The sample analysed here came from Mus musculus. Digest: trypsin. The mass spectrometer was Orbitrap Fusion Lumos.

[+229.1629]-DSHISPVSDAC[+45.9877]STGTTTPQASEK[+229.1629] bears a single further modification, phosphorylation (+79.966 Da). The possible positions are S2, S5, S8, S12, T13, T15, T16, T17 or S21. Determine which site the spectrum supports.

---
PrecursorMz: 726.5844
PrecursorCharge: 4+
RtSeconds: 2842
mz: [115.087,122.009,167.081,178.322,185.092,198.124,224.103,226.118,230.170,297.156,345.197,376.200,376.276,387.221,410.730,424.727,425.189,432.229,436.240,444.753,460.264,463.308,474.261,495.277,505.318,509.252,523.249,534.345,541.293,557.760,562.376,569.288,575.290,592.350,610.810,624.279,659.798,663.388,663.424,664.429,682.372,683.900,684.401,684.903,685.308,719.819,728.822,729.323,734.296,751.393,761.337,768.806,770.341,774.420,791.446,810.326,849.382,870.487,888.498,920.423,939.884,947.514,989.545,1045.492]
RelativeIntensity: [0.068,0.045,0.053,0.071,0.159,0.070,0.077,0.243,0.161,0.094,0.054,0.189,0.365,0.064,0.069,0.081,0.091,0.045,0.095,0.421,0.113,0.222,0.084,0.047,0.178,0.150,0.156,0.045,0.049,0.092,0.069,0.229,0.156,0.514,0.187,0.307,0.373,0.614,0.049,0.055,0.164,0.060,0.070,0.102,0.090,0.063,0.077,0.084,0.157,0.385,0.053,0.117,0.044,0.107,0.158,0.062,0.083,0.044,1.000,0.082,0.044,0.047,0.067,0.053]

Compatible with b2 at 432.229, b3 at 569.288 and b4 at 682.372: S5. Not compatible: S2. S5 fits b5++ at 425.189, b7++ at 523.249 and b7 at 1045.492; the alternative, S8, fails to. The site that agrees with b9++ at 624.279, b10++ at 659.798 and b11++ at 734.296 is S5 and not S12. Site = S5; peptide = [+229.1629]-DSHIS[+79.9663]PVSDAC[+45.9877]STGTTTPQASEK[+229.1629].

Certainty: 99%
Assignments:
y1	376.28
y2	505.32
y3	592.35
y4	663.39
y5	791.45
y6	888.50
y6++	444.75
y7	989.55
y7++	495.28
b1	345.20
b2	432.23
b3	569.29
b4	682.37
b5++	425.19
b7	1045.49
b7++	523.25
b9++	624.28
b10++	659.80
b11++	734.30
y5-NH3	774.42
y5-H2O++	387.22
y6-H2O	870.49
y6-NH3++	436.24
b5-H3PO4	751.39
b5-H3PO4++	376.20
b6-H3PO4++	424.73
b7-H3PO4	947.51
b7-H3PO4++	474.26
b8-H2O++	557.76
b9-H3PO4++	575.29
b10-H3PO4++	610.81
b11-H3PO4++	685.31
b12-H3PO4++	728.82
b12-H2O++	768.81
a3	541.29
internal PQ-CO	198.12
internal PQ	226.12
internal PQA	297.16
intact tag	230.17
b12-H3PO4++ 13C	729.32